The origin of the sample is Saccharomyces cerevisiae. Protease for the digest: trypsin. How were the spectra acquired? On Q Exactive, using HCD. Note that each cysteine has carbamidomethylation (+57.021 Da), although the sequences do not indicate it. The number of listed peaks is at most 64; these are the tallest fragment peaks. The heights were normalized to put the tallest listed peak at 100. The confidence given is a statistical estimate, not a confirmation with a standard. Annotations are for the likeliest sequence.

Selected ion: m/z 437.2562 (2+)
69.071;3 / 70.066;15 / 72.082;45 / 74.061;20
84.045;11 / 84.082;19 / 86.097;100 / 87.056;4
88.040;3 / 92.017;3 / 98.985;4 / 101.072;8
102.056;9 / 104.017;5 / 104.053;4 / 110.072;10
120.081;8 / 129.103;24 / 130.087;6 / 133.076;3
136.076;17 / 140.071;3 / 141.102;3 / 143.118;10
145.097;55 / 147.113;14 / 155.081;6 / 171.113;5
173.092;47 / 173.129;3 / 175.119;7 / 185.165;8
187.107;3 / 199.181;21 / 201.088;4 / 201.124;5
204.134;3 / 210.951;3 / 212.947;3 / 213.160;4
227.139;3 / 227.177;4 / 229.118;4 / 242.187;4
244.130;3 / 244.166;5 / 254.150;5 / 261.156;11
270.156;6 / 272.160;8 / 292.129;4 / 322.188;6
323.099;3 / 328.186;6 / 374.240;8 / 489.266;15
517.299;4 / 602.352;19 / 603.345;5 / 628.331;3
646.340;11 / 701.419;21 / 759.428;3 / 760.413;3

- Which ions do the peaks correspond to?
  147.11 y1+ +K
261.16 y2+ +N
374.24 y3+ +I
489.27 y4+ +D
602.35 y5+ +I
701.42 y6+ +V
173.09 b2+ +TA
272.16 b3+ +V
129.10 y1-H2O+
130.09 y1-NH3+
244.13 y2-NH3+
155.08 b2-H2O+
254.15 b3-H2O+
74.06 a1+
145.10 a2+
244.17 a3+
143.12 AV-CO internal
171.11 AV internal
185.17 VI-CO internal
201.12 ID-CO internal
213.16 VI internal
229.12 ID internal
328.19 VID internal
72.08 imm V
84.08 imm K-NH3
86.10 imm L/I
87.06 imm N
88.04 imm D

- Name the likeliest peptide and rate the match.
  1. TAVIDINK (0.99)

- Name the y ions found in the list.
  y1, y2, y3, y4, y5 and y6.

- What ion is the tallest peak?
  That's imm L/I at m/z 86.097, in other words the immonium ion of leucine or isoleucine.

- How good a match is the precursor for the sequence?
  Calculated m/z: 437.2556; error: +1.3 ppm.

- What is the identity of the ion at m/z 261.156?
  m/z 261.156 = y2+; the last 2 residues (NK), charge 1+.